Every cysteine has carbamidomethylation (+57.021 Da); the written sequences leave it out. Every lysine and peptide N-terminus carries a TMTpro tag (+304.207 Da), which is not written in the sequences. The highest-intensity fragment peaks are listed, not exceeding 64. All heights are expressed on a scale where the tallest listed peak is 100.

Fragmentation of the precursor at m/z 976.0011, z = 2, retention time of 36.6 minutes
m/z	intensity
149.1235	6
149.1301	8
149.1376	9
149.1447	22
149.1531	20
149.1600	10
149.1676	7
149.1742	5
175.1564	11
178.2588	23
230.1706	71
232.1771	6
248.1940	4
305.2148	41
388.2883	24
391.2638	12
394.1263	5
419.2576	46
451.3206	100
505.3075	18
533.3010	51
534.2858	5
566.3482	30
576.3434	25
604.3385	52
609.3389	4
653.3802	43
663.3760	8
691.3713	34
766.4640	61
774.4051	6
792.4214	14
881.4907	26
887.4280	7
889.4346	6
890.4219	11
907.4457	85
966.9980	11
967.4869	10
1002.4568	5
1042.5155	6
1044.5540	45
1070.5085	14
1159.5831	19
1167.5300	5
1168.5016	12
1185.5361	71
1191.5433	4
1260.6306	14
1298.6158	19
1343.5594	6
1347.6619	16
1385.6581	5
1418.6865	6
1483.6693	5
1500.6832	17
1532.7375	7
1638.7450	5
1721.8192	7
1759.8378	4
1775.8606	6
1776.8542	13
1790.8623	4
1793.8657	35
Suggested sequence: NNASTDYDLSDK (prob. 0.99)
Modifications: only the fixed ones
Monoisotopic mass: 1949.9827 Da
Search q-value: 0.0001
Order taken from the database: none
Peak labels: 451.32 -> y1+ | 566.35 -> y2+ | 653.38 -> y3+ | 766.46 -> y4+ | 881.49 -> y5+ | 1044.55 -> y6+ | 1159.58 -> y7+ | 1260.63 -> y8+ | 1347.66 -> y9+ | 1418.69 -> y10+ | 1532.74 -> y11+ | 419.26 -> b1+ | 533.30 -> b2+ | 604.34 -> b3+ | 691.37 -> b4+ | 792.42 -> b5+ | 907.45 -> b6+ | 1070.51 -> b7+ | 1185.54 -> b8+ | 1298.62 -> b9+ | 1385.66 -> b10+ | 1500.68 -> b11+ | 774.41 -> b5-H2O+ | 889.43 -> b6-H2O+ | 890.42 -> b6-NH3+ | 1167.53 -> b8-H2O+ | 1168.50 -> b8-NH3+ | 391.26 -> a1+ | 505.31 -> a2+ | 576.34 -> a3+ | 663.38 -> a4+ | 1042.52 -> a7+ | 967.00 -> prec-H2O++ | 967.49 -> prec-NH3++ | 394.13 -> internal-DYD | 305.21 -> tag ion

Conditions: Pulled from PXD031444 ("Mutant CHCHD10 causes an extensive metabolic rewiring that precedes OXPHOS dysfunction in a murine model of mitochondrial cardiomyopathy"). Sample organism: Mus musculus. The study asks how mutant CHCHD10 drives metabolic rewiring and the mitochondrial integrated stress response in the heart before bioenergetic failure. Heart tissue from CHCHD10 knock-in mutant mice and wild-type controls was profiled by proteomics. Sample details: material: heart. Digest: trypsin. Instrument: Orbitrap Fusion Lumos, HCD.